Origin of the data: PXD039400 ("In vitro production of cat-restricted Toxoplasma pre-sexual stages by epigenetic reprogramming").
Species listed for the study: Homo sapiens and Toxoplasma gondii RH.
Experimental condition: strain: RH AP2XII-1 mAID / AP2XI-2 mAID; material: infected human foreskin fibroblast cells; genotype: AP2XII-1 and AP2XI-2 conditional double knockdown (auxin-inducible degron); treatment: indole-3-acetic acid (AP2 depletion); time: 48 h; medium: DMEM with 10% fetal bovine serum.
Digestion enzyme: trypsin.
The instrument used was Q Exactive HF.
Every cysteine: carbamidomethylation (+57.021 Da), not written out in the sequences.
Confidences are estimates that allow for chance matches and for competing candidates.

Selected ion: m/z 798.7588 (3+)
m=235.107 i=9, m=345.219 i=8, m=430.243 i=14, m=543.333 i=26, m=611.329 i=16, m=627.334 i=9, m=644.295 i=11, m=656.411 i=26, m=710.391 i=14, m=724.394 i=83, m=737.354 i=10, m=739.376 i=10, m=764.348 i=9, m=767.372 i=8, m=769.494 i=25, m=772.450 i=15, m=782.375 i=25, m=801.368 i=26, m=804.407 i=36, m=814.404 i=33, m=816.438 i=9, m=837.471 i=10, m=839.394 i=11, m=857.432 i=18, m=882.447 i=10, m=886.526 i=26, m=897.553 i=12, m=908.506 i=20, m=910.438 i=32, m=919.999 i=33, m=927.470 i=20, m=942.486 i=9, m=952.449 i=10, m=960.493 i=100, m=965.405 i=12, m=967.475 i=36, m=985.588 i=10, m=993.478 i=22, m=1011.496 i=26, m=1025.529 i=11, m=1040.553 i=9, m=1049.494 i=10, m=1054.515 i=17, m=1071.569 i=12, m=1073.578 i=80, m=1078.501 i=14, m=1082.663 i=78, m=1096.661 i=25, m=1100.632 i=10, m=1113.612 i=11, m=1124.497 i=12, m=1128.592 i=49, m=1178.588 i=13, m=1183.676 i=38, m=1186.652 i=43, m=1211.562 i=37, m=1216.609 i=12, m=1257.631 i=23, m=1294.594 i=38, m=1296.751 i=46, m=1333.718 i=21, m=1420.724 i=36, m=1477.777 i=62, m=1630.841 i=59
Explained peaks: 886.526 [y(8)], 985.588 [y(9)], 1082.663 [y(10)], 1183.676 [y(11)], 782.375 [b(7)], 839.394 [b(8)], 910.438 [b(9)], 1011.496 [b(10)], 1211.562 [b(12)], 1054.515 [y(21)-NH3 2+], 993.478 [b(10)-H2O], 1294.594 [b(13)-H2O], 882.447 [a(9)]
Ranked matches:
  LRENGPDGATAETPVLDIVLGEK: 90%
Monoisotopic mass: 2393.2438 Da
Precursor error: +4.5 ppm
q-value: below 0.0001
Probably mixed in: SGQQACEGVGSFLLYSVHEGIR (3+, m/z 798.72): 611.329 [y(5)], 710.391 [y(6)], 960.493 [y(8)], 1073.578 [y(9)], 1186.652 [y(10)], 1333.718 [y(11)], 1477.777 [y(13)]